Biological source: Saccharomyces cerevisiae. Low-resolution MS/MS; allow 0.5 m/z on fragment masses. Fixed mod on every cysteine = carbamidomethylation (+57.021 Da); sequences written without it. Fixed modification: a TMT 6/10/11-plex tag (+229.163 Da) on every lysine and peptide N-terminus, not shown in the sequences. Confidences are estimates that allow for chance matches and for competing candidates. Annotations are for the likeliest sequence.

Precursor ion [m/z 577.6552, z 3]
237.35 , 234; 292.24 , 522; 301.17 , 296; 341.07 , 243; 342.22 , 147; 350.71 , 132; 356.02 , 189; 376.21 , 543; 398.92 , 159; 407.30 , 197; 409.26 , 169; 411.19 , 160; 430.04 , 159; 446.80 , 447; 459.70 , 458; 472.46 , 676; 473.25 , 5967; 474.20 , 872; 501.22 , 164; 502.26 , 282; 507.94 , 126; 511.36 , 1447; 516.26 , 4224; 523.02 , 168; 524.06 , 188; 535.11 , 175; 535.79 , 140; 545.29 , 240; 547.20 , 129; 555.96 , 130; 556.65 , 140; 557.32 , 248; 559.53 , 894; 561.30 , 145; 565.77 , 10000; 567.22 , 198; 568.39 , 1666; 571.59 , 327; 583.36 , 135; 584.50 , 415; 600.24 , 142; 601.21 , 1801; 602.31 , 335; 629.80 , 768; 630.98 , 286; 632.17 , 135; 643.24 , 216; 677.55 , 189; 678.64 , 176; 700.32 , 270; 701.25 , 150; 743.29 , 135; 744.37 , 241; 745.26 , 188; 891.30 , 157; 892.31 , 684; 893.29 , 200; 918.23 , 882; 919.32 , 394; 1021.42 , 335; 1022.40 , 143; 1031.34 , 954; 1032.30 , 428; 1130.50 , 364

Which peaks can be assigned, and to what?
565.77 b8^2 | 473.25 y2 | 516.26 b7^2 | 601.21 y3 | 1031.34 b7 | 918.23 b6 | 474.20 y2+i | 629.80 b9^2 | 376.21 y1 | 459.70 b6^2 | 1032.30 b7+i | 919.32 b6+i | 1130.50 b8 | 602.31 y3+i | 571.59 precursor-H2O^3 | 301.17 y3^2 | 700.32 y4 | 701.25 y4+i

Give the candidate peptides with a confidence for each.
CVENGELVQPK
Certainty: near certain, 99%
Other candidates: none close

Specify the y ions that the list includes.
y1, y2, y3 and y4.

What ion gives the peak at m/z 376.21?
m/z 376.21 is identified as y1, representing the last residue (K), charge 1+.